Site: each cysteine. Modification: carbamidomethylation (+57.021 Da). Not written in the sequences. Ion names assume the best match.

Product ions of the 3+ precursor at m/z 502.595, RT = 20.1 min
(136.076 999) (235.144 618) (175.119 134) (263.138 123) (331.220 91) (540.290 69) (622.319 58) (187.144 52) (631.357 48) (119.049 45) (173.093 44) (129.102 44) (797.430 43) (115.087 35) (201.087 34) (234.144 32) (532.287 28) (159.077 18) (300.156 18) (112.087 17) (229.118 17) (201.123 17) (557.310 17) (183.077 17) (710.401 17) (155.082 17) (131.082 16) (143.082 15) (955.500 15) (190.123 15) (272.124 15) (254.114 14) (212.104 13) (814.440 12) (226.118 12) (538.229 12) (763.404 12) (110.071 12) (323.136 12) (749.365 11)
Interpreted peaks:
- 175.119: y(1)
- 331.220: y(2)
- 557.310: y(4)
- 814.440: y(7)
- 622.319: y(12)++
- 263.138: b(2)
- 540.290: y(4)-NH3
- 710.401: y(6)-NH3
- 797.430: y(7)-NH3
- 955.500: y(9)-NH3
- 235.144: a(2)
- 115.087: internal-AA-CO
- 131.082: internal-AS-CO
- 143.082: internal-AA
- 159.077: internal-AS
- 173.093: internal-EA-CO
- 183.077: internal-EA-H2O
- 201.087: internal-EA
- 201.123: internal-VE-CO
- 229.118: internal-VE
- 254.114: internal-EAA-H2O
- 272.124: internal-EAA
- 300.156: internal-VEA
- 112.087: imm R-NH3
- 136.076: imm Y
Peptide call: YVEAASASGLPERR
Confidence: 90%
Modifications: none
Monoisotopic mass: 1504.7634 Da
Order taken from the database: Y1-V2, E3-A7, S8-L10, P11-E12

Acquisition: Sample organism: Microbacterium sp. Conditions of this sample: strain: HG3. Proteolysis was carried out with trypsin. Data acquired on Q Exactive HF.